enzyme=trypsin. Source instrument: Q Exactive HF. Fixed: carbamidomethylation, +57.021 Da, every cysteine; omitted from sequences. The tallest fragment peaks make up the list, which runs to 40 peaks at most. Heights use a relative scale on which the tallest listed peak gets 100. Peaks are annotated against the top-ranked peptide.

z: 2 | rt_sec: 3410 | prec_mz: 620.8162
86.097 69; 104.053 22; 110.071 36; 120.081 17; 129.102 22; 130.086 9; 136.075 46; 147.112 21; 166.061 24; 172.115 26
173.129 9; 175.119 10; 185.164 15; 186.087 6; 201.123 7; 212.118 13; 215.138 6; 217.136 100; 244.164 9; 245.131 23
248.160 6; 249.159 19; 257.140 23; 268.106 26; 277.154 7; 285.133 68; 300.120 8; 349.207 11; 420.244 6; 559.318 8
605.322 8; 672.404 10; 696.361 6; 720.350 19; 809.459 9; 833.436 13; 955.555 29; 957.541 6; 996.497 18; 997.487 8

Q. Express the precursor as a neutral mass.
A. Mass (neutral) 1239.618 Da, computed as (m/z − 1.00728) × 2.

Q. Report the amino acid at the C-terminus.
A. Lysine (K).

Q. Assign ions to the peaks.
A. 147.11 -> y1+ +K | 248.16 -> y2+ +T | 349.21 -> y3+ +T | 420.24 -> y4+ +A | 605.32 -> y6+ +NA | 720.35 -> y7+ +D | 833.44 -> y8+ +L | 996.50 -> y9+ +Y | 245.13 -> b2+ +MI | 129.10 -> y1-H2O+ | 130.09 -> y1-NH3+ | 217.14 -> a2+ | 186.09 -> NA internal | 249.16 -> IY-CO internal | 277.15 -> IY internal | 86.10 -> imm. L/I | 104.05 -> imm. M | 136.08 -> imm. Y

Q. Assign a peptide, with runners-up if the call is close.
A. MIYLDNAATTK (prob. 0.99)

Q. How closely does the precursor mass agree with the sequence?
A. The m/z should be 620.8157 in theory, so the error is +0.7 ppm.

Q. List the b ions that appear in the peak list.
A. b2.

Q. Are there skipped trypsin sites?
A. No missed cleavages.

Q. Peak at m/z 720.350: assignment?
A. It is y7+ at m/z 720.350: the last 7 residues (DNAATTK), charge 1+.